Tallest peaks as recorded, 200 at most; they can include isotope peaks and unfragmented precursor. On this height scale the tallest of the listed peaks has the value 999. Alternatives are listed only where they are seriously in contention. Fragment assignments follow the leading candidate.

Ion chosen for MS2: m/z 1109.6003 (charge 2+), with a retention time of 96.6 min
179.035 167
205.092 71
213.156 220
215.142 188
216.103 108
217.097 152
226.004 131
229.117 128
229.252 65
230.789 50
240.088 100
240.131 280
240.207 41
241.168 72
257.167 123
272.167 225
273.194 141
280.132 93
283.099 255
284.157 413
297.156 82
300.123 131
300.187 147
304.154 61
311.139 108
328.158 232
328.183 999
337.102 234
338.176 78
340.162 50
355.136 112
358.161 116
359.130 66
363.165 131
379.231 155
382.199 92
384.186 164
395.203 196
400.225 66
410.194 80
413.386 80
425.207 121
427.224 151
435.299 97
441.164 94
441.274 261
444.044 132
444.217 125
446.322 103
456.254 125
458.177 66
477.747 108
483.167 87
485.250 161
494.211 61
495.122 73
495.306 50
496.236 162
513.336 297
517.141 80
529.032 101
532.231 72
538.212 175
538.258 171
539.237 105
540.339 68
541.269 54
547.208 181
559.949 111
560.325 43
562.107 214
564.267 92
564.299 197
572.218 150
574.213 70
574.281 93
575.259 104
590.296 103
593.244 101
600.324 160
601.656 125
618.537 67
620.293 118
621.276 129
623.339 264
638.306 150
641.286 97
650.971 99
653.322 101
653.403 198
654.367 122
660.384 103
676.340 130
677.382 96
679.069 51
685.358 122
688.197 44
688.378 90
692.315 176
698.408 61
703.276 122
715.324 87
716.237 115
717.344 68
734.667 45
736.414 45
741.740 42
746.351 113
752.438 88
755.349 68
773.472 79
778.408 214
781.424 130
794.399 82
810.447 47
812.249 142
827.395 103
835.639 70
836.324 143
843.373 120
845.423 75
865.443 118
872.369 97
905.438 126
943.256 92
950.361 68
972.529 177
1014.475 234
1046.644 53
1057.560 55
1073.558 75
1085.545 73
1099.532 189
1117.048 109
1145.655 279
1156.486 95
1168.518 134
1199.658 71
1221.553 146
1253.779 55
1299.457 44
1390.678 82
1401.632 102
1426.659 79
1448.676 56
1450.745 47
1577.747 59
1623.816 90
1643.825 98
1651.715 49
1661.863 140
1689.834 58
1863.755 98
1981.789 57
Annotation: y5 = 564.299, y6 = 677.382, y11 = 1145.655, b2 = 229.117, b3 = 328.183, b4 = 441.274, b5 = 540.339, b10 = 1073.558, y9-NH3 = 972.529, y12-NH3 = 1199.658, y12-NH3 2+ = 600.324, y16-NH3 = 1661.863, a3 = 300.187
Assignment: LDVLVNNAYAGVQAILNTTTK
Reliability: 90%
Formula: C98H164N26O32 | Backbone bonds with an ion: 7 of 20

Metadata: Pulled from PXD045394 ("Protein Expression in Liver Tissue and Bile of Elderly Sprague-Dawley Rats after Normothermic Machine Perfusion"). Sample organism: Rattus norvegicus. Recorded for this sample: strain: Sprague-Dawley; material: liver tissue. Protein cleavage by trypsin. Measurements were performed with impact II as the instrument.